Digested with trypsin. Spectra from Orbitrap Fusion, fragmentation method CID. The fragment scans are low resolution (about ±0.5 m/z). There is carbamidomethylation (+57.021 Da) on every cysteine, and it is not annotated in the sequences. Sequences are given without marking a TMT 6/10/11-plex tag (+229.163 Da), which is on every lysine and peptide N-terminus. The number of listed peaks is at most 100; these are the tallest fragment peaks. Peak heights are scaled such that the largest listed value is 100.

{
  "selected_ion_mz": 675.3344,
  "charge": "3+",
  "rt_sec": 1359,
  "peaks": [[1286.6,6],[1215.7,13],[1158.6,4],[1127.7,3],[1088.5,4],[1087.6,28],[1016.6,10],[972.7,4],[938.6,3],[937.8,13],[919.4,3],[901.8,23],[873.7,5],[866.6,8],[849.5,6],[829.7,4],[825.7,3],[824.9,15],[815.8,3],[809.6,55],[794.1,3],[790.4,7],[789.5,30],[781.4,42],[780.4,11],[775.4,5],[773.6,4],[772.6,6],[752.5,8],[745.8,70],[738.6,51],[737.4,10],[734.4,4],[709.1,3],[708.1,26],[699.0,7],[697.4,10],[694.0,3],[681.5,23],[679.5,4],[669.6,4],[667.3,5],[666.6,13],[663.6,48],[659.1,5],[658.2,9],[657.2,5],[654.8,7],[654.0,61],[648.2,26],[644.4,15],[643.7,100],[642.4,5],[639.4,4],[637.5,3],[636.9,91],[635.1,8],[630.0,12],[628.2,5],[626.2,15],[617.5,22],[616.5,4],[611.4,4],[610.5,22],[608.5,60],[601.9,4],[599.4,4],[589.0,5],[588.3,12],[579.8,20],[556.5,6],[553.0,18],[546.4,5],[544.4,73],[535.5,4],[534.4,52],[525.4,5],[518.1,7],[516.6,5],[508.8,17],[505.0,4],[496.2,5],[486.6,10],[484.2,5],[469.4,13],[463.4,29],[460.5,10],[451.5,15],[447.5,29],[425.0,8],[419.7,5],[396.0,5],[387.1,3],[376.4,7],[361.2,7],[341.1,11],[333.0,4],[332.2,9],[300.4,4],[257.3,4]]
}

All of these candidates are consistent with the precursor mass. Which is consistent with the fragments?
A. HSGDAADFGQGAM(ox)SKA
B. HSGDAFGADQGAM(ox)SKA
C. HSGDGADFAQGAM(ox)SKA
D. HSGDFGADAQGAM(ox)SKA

HSGDFGADAQGAM(ox)SKA, choice D. Matched b and y ions by option: 19 for A, 23 for B, 21 for C and 25 for D.

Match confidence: 0.99
Fragment assignments:
y2	447.5
b7 2+	451.5
y7 2+	469.4
y8 2+	505.0
b8 2+	508.8
y3	534.4
b9 2+	544.4
b10 2+ or b4-H2O	608.5
y11-H2O 2+	617.5
y11 2+ or b4	626.2
b11 2+	636.9
y4	681.5
b13 2+	745.8
y5	752.5
b14 2+	789.5
y6	809.6
y15 2+	829.7
y7	937.8
y7 isotope	938.6
b8	1016.6
b9	1087.6
b9 isotope	1088.5
b10	1215.7